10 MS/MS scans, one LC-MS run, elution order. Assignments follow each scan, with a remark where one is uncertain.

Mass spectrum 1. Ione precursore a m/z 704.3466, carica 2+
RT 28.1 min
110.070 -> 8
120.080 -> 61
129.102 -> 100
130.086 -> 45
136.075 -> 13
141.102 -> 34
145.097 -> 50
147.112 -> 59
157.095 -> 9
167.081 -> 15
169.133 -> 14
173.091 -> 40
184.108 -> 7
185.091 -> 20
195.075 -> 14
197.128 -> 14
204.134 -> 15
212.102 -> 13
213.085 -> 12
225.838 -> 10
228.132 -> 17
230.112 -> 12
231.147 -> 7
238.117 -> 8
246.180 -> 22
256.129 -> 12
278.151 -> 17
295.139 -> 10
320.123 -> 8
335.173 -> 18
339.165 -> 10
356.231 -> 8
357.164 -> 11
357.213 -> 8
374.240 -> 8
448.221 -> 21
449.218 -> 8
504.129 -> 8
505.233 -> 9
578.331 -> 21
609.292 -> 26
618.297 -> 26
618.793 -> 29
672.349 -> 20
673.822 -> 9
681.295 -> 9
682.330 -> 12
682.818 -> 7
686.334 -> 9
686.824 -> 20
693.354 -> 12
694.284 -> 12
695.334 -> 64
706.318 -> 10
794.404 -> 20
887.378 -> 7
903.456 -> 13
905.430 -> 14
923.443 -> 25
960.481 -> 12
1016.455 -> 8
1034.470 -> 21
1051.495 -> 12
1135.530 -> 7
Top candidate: KFGDPVVQSDM[Carbamidomethyl]K (prob. 25%); alternatively KFGDPVVQSD[Carbamidomethyl]MK (prob. 10%); alternatively something else (prob. 65%)
Precursor neutral mass: 1406.679 Da
Assignments, taking the likeliest candidate:
  129.102 y1-H2O
  695.334 precursor-H2O^2
  120.080 immonium F
  147.112 y1
  130.086 y1-NH3
  448.221 b4
  335.173 y2
  960.481 y8
  320.123 internal FGD

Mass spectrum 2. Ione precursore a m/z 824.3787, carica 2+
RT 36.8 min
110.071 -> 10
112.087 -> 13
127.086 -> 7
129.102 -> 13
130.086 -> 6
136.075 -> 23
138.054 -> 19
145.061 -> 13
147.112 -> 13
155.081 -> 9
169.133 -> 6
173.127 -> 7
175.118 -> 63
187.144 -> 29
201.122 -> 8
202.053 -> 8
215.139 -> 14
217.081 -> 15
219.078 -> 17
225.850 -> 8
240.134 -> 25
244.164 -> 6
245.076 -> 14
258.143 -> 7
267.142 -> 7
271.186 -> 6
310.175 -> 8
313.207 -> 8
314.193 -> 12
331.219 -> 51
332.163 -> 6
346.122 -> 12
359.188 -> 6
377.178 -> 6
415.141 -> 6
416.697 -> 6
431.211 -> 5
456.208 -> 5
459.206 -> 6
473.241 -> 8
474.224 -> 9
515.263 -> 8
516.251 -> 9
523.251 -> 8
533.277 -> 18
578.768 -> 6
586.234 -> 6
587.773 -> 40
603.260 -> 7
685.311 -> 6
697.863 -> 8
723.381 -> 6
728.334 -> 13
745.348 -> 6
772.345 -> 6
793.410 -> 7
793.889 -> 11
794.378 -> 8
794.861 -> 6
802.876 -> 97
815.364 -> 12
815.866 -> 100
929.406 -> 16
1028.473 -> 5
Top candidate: [Carbamyl]-TLTDEVNSPDSDRR (prob. 90%)
Formula: C64H106N22O29; Calculated mass: 1646.7496 Da; Precursor mass error: -4.1 ppm; Precursor neutral mass: 1646.743 Da; Order not fixed by the main ion series: V6-N7, P9-D10, S11-D12
Assignments:
  815.866 precursor-NH3^2
  175.118 y1
  331.219 y2
  587.773 y10^2
  187.144 internal LT-CO
  240.134 b2-H2O
  533.277 y4
  929.406 y8-NH3
  217.081 internal TD
  215.139 internal LT
  245.076 internal DE
  112.087 immonium R-NH3
  728.334 y6-NH3
  145.061 b1
  346.122 internal TDE
  314.193 y2-NH3
  516.251 y4-NH3
  515.263 y4-H2O
  523.251 y9^2
  313.207 y2-H2O
  603.260 b5
  258.143 b2
  416.697 y7^2
  359.188 b3
  415.141 internal PDSD
  745.348 y6
  578.768 y10-H2O^2
  459.206 internal LTDE
  1028.473 y9-NH3
  456.208 b4-H2O

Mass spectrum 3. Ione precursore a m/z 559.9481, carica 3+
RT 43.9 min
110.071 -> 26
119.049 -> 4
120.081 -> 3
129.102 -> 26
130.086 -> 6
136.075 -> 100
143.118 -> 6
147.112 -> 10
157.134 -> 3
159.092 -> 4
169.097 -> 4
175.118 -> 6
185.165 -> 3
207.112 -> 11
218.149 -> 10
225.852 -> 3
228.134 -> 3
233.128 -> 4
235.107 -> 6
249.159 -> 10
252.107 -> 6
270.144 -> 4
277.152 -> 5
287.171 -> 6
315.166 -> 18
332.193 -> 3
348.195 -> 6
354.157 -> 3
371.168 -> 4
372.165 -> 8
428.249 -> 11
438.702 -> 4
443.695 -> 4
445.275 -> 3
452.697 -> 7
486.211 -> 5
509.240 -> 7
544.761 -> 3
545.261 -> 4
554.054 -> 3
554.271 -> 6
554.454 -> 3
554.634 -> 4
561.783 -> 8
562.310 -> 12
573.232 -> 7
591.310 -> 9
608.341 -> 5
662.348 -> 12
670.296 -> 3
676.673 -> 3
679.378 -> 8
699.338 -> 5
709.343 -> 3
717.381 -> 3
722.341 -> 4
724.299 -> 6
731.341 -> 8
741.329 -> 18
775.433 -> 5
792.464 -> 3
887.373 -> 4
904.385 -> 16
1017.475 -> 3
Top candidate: no peptide assigned
Precursor neutral mass: 1676.822 Da

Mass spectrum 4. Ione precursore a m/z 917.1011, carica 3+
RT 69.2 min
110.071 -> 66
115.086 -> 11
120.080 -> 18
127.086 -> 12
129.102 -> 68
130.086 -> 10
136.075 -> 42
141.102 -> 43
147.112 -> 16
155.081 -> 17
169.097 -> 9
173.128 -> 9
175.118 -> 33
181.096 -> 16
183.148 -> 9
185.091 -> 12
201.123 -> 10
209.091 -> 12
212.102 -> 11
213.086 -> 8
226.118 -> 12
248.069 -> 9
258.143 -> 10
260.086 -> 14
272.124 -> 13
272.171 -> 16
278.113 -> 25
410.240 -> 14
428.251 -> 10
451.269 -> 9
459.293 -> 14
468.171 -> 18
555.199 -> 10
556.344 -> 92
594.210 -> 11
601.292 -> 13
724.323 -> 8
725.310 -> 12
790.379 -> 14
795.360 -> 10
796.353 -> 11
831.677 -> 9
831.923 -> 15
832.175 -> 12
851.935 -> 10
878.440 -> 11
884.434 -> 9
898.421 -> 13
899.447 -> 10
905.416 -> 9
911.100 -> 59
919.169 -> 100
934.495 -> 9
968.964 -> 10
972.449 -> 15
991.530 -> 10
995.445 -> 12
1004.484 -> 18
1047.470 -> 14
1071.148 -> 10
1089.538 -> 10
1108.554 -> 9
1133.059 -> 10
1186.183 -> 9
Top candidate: QPSGDSGLAAETSAIS[Phospho]QDLEGVPPSKK (prob. 65%); alternatively QPSGDSGLAAETS[Phospho]AISQDLEGVPPSKK (prob. 20%); alternatively something else (prob. 15%)
Precursor neutral mass: 2748.281 Da
Assignments, taking the likeliest candidate:
  556.344 y5
  129.102 y1-H2O
  911.100 precursor-H2O^3
  468.171 b5-NH3
  1004.484 y19^2
  147.112 y1
  410.240 internal PPSK
  459.293 y4
  260.086 internal SGD
  272.124 internal AAE
  209.091 b2-NH3
  226.118 b2
  995.445 b11-H2O
  725.310 b8-NH3
  796.353 b9-NH3
  1133.059 y22^2
  555.199 b6-NH3
  795.360 b9-H2O
  258.143 internal SGL
  1089.538 y21^2
  130.086 y1-NH3
  968.964 y18^2
  884.434 precursor-H3PO4^3
  724.323 b8-H2O

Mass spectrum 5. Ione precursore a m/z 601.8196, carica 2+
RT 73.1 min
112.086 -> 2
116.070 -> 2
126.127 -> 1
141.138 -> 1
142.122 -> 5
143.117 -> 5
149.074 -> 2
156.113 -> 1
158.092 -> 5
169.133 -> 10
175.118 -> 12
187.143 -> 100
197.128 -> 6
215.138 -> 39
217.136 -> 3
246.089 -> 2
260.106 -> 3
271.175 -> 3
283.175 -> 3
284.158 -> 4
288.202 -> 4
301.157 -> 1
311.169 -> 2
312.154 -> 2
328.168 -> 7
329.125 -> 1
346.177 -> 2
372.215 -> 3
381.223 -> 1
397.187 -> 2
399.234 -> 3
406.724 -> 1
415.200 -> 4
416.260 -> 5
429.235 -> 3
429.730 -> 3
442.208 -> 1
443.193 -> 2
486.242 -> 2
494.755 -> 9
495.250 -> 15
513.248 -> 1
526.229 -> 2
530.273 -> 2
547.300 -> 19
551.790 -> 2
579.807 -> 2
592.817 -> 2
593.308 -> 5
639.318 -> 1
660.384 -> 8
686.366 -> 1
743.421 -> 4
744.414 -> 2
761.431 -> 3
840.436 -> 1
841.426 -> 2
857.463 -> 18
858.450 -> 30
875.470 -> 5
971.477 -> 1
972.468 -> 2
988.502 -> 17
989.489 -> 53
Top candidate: unknown
Precursor neutral mass: 1201.625 Da

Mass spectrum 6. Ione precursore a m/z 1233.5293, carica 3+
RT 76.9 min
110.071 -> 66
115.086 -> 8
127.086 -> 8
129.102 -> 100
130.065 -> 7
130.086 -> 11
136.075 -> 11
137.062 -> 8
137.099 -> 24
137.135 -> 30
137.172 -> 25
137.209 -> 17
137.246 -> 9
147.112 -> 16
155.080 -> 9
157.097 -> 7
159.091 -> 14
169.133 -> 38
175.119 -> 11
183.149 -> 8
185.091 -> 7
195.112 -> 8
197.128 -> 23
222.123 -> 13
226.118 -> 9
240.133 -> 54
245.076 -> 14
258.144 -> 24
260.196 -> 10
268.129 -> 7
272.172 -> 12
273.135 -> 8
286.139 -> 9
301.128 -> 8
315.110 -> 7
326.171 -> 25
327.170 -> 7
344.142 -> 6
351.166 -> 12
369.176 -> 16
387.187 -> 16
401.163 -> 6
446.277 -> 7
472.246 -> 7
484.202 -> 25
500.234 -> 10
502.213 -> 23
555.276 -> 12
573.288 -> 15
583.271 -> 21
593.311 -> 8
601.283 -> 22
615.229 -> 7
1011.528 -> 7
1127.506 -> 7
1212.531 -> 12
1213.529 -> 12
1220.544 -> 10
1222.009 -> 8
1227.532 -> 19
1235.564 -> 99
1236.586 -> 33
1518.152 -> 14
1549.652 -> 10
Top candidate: EKEDVPVEMSN[Deamidated]GEPGC[Carbamidomethyl]HYFEQLHYNDM[Oxidation]WLK (prob. 70%); alternatively something else (prob. 30%)
Precursor neutral mass: 3697.566 Da
Assignments:
  129.102 y1-H2O
  110.071 immonium H
  240.133 b2-H2O
  169.133 internal VP-CO
  326.171 internal PVE
  484.202 b4-H2O
  258.144 b2
  197.128 internal VP
  502.213 b4
  601.283 b5
  583.271 b5-H2O
  1227.532 precursor-H2O^3
  369.176 b3-H2O
  147.112 y1
  387.187 b3
  573.288 a5
  159.091 immonium W
  245.076 internal ED
  136.075 immonium Y
  130.086 y1-NH3
  1549.652 y25^2
  260.196 y2
  155.080 internal PG
  127.086 internal PG-CO
  593.311 y4
  301.128 internal HY
  273.135 internal HY-CO
  1127.506 y17^2
  446.277 y3
  615.229 internal PGC[Carbamidomethyl]HY
  315.110 internal PGC[Carbamidomethyl]
  185.091 b3-H2O^2
  344.142 internal EDV

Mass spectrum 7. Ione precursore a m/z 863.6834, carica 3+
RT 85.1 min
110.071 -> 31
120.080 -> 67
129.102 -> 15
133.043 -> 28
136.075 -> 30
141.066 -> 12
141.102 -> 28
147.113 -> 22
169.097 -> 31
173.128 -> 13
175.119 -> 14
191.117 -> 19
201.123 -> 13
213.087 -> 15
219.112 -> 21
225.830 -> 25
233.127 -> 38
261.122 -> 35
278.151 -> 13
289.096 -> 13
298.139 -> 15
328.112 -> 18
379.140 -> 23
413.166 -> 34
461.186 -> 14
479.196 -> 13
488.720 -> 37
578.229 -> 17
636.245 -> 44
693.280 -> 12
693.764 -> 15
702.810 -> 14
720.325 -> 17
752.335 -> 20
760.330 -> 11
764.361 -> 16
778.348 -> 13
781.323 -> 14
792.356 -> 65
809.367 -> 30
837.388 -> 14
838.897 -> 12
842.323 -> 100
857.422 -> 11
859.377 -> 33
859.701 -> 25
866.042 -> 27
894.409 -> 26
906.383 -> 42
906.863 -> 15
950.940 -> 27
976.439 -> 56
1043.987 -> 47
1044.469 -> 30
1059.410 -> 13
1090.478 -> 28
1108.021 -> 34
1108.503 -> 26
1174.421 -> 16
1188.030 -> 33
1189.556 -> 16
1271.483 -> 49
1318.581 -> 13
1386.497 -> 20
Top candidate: GEPYMSIQPAEDPDDYDD[Dehydrated]GFSMK (prob. 15%); alternatively GEPYMSIQPAEDPDDYD[Dehydrated]DGFSMK (prob. 15%); alternatively GEPYMSIQPAEDPDDYDDGFS[Dehydrated]MK (prob. 10%); alternatively something else (prob. 60%)
Precursor neutral mass: 2588.028 Da
Assignments, taking the likeliest candidate:
  842.323 y15^2
  120.080 immonium F
  1271.483 y11
  636.245 y11^2
  261.122 y2-NH3
  413.166 internal PAED
  136.075 immonium Y
  147.113 y1
  1386.497 y12
  328.112 internal DPD
  578.229 b5
  1174.421 y10
  129.102 y1-H2O
  693.764 y12^2
  298.139 internal PAE
  781.323 y7
  278.151 y2
  1318.581 b12
  479.196 internal PYMS
  1059.410 y9
  778.348 b7
  760.330 b7-H2O

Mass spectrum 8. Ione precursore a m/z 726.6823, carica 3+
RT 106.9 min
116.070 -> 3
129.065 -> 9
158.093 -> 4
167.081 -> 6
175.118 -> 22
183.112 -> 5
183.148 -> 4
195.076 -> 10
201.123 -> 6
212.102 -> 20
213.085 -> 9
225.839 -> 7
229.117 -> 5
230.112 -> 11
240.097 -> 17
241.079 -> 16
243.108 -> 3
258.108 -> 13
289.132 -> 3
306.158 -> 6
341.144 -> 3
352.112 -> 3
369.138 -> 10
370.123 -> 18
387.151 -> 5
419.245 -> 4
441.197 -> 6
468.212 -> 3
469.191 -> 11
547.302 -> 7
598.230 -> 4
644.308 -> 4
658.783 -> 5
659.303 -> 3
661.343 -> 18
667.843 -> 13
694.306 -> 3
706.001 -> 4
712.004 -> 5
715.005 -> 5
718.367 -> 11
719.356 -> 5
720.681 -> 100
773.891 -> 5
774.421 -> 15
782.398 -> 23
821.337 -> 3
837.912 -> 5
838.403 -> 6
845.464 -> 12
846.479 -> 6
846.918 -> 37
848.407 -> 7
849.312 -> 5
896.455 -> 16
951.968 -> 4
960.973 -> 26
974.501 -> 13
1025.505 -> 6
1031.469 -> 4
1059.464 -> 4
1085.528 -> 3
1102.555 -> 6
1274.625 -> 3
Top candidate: unknown
Precursor neutral mass: 2177.025 Da

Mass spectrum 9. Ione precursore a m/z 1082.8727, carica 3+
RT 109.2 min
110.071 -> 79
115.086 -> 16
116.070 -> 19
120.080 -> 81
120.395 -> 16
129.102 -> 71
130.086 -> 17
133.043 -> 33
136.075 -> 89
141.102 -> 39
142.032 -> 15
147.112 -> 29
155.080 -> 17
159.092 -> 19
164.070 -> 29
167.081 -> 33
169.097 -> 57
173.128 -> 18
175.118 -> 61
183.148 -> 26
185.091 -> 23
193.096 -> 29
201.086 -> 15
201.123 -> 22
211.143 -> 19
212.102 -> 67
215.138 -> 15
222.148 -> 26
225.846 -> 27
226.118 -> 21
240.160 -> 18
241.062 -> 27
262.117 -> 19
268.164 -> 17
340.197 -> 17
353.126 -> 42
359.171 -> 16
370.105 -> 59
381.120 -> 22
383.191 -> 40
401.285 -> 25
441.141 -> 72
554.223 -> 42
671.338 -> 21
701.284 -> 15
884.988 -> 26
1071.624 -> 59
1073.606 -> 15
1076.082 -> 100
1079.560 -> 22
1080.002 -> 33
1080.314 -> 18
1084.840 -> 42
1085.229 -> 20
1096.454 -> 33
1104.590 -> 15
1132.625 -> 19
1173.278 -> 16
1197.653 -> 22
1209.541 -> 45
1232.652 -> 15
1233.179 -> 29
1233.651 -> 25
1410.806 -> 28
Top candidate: none found
Precursor neutral mass: 3245.596 Da

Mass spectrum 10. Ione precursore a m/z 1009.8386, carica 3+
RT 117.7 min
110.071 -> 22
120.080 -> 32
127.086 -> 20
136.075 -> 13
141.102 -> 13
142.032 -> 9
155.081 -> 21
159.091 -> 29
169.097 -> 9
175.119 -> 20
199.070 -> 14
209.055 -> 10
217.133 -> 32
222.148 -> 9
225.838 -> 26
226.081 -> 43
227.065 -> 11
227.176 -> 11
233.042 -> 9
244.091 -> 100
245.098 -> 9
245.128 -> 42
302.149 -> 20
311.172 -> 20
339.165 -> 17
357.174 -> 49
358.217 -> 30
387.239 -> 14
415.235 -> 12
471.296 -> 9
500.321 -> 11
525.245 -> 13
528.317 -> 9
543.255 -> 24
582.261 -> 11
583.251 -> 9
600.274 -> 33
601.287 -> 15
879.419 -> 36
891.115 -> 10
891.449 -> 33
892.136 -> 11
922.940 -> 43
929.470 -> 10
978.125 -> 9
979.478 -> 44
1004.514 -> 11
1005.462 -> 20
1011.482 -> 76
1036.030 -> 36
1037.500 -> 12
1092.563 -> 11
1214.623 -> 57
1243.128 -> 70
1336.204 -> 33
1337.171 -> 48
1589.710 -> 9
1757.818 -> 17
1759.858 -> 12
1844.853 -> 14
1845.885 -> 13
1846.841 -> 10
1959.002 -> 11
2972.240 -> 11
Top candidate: ENIWGPFLIISPASTLNNWH[Carbamidomethyl]QEFTR (prob. 25%); alternatively ENIWGPFLIISPASTLNNWHQE[Carbamidomethyl]FTR (prob. 5%); alternatively something else (prob. 70%)
Precursor neutral mass: 3026.494 Da
Assignments, taking the likeliest candidate:
  244.091 b2
  1243.128 y21^2
  1214.623 y20^2
  357.174 b3
  979.478 y16^2
  226.081 b2-H2O
  922.940 y15^2
  245.128 internal PF
  1036.030 y17^2
  879.419 y14^2
  600.274 b5
  120.080 immonium F
  217.133 internal PF-CO
  159.091 immonium W
  543.255 b4
  110.071 immonium H
  155.081 internal GP
  302.149 internal GPF
  127.086 internal GP-CO
  175.119 y1
  339.165 b3-H2O
  1757.818 y14
  1844.853 y15
  525.245 b4-H2O
  141.102 internal PA-CO
  415.235 internal GPFL
  582.261 b5-H2O
  227.176 internal LI
  1092.563 y18^2
  227.065 b2-NH3
  891.115 y22^3
  471.296 internal PFLI
  169.097 internal PA
  583.251 b5-NH3

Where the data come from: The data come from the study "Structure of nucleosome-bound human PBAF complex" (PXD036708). The biological source of the sample is Homo sapiens. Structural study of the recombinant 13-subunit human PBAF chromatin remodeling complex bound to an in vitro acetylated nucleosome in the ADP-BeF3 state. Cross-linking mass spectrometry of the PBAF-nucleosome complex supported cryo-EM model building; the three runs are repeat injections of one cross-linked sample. Conditions of this sample: strain: Expi293F; material: purified recombinant PBAF complex bound to acetylated nucleosome; treatment: DSS cross-linking with ADP-BeF3. The sample was digested using trypsin. MS2 spectra: HCD, acquired on Q Exactive.